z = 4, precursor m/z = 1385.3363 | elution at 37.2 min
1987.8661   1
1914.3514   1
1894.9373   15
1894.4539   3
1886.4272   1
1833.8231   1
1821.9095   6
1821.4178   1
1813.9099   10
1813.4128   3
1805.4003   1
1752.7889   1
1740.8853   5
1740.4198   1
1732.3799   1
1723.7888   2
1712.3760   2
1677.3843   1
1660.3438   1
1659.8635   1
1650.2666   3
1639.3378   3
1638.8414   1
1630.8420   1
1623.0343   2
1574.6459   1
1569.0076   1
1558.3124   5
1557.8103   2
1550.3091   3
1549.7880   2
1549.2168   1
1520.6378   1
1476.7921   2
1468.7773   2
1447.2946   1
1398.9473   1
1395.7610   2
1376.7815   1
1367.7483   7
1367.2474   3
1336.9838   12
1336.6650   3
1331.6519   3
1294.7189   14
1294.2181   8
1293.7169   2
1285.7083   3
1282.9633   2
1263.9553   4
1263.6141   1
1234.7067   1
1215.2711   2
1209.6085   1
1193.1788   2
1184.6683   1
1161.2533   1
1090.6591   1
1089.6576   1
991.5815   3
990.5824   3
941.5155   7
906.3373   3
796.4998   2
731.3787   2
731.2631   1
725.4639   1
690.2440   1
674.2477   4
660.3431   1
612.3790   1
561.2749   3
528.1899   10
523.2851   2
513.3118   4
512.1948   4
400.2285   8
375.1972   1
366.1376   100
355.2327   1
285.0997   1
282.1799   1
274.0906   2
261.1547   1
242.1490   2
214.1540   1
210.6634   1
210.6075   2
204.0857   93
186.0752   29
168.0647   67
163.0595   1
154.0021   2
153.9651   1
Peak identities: none
Candidate: no peptide assigned

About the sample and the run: Protein cleavage by trypsin. Frag. method: HCD.